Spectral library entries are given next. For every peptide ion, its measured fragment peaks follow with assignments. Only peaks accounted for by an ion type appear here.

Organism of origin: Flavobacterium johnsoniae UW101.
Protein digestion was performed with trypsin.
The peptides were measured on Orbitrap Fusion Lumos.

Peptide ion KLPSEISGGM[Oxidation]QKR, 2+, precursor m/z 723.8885
603.300/999 (y11++)
1205.590/535 (y11)
571.301/478 (y11-CH4SO++)
1141.589/355 (y11-CH4SO)
779.380/313 (y7)
715.383/217 (y7-CH4SO)
691.891/214 (parent-CH4SO++)
1108.540/147 (y10)
892.463/141 (y8)
660.340/134 (y12++ isotope)
314.134/132 (int(PSE))
659.840/130 (y12++)
594.295/96 (y11-H2O++)
175.119/72 (y1)
Match probability: 0.99

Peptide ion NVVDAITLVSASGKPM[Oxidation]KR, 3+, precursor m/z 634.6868
186.124/999 (a2)
214.119/410 (b2)
844.975/410 (y16++)
977.516/402 (y9)
913.525/249 (y9-CH4SO)
1076.592/217 (y10)
795.435/195 (y15++)
1290.721/180 (y12)
812.976/149 (y16-CH4SO++)
175.119/148 (y1)
286.140/125 (int(VDA))
737.925/112 (y14++)
1189.674/111 (y11)
702.402/110 (y13++)
890.498/109 (y8)
Match probability: 0.99